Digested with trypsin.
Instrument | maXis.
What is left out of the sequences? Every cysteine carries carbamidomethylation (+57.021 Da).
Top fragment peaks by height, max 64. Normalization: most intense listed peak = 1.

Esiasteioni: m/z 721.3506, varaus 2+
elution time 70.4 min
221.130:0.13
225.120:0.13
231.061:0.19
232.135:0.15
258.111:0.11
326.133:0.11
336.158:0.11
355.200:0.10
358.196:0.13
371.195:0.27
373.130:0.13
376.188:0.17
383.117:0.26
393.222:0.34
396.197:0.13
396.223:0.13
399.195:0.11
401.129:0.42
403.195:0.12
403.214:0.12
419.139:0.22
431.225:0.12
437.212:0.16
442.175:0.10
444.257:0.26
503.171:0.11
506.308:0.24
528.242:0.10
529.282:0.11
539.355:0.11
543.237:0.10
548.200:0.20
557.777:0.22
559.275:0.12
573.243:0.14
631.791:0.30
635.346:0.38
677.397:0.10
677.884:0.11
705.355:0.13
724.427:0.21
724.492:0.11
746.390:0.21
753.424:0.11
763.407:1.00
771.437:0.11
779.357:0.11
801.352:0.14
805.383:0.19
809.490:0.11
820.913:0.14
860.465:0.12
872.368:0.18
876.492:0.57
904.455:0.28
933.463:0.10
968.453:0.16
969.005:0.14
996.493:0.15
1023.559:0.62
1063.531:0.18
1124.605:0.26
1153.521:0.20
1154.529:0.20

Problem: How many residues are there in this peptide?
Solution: It contains 12 residues.

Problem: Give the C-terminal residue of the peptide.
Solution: Arginine, i.e. R.

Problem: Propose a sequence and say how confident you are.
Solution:
- DDSTFIQELFAR - very high

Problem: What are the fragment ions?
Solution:
mz,ion
393.222,y3
506.308,y4
635.346,y5
763.407,y6
876.492,y7
1023.559,y8
1124.605,y9
231.061,b2
419.139,b4
401.129,b4-18
548.200,b5-18

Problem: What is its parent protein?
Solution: Binding protein (SMEK1, F4JC31), residues 326 to 337 (other genes whose proteins hold it: 4).

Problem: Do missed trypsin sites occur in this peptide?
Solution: No missed cleavages.

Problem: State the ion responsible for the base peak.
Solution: The m/z 763.407 peak is y6, meaning the last 6 residues (QELFAR), charge 1+.